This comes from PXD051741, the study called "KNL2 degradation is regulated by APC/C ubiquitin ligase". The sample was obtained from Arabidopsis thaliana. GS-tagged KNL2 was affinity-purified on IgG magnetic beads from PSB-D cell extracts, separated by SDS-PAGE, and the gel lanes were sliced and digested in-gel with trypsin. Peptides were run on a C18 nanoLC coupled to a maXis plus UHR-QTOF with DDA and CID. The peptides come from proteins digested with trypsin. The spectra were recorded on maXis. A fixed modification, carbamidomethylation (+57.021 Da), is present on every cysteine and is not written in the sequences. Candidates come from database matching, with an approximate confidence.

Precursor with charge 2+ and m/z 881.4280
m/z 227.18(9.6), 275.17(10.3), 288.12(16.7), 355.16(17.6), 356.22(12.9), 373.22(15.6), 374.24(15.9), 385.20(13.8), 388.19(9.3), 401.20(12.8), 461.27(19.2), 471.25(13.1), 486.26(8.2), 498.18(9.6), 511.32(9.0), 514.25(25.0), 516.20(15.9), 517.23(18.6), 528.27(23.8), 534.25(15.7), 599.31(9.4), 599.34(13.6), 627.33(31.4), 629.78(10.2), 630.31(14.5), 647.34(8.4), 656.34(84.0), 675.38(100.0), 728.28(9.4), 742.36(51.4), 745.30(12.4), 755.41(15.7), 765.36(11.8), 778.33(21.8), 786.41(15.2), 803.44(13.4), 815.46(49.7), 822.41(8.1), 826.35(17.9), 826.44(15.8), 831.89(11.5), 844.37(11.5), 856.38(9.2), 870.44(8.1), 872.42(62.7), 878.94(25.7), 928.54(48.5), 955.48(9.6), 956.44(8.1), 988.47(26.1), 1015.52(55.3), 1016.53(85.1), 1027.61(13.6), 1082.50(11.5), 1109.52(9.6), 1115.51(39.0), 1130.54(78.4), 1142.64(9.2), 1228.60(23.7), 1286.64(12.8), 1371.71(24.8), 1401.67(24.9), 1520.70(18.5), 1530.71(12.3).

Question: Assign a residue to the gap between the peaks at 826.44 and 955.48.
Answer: The interval measures 129.04 and matches glutamate (E), residue mass 129.04.

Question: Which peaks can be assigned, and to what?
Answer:
373.22  y3
388.19  b3-17
517.23  b4-17
534.25  b4
599.31  y5
630.31  b5-17
647.34  b5
656.34  y6
755.41  y7
826.44  y8
872.42  precursor-18^2
955.48  y9
1115.51  y10
1228.60  y11
1520.70  y13

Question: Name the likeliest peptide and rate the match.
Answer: QLYELCEAVGPEPTR (99%)

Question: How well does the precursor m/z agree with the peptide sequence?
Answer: The mass error is +0.6 ppm, as the calculated m/z is 881.4274.

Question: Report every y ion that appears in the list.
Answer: y3, y5, y6, y7, y8, y9, y10, y11 and y13.

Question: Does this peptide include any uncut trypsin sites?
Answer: No missed cleavages.

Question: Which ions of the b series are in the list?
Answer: b4 and b5.